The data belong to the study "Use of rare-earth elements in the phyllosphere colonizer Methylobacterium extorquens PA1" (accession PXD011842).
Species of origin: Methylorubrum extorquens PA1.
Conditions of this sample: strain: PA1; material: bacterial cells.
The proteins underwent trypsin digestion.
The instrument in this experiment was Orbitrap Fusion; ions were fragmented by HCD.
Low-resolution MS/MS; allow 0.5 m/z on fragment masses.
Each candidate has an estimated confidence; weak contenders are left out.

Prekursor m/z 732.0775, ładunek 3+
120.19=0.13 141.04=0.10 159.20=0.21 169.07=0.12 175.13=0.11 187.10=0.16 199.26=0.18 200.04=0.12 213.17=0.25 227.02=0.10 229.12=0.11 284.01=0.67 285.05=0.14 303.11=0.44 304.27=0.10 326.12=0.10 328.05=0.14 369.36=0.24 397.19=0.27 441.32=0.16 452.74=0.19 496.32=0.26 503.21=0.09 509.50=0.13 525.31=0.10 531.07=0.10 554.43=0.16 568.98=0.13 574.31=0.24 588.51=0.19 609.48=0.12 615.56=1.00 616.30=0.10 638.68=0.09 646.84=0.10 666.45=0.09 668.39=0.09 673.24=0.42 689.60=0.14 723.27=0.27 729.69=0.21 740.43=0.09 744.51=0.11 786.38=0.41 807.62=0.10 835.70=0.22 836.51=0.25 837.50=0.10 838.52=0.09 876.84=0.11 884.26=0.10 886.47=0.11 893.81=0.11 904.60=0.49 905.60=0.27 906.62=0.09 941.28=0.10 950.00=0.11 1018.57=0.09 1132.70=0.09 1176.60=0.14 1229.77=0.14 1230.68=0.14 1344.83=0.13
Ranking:
1) GAPADLVLIDPDLPYLLDKR: 0.99
Calculated monoisotopic mass: 2193.2045 Da
Precursor mass error: +2.8 ppm
Explained intensity: 41%
Bond coverage: 13 of 19
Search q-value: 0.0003
Matched peaks: 175.13 = y1, 303.11 = y2, 807.62 = y6, 904.60 = y7, 452.74 = y7(2+), 509.50 = y8(2+), 1132.70 = y9, 1229.77 = y10, 615.56 = y10(2+), 1344.83 = y11, 673.24 = y11(2+), 729.69 = y12(2+), 786.38 = y13(2+), 835.70 = y14(2+), 950.00 = y16(2+), 689.60 = y18(3+), 525.31 = b6, 886.47 = y7-18, 905.60 = y7 13C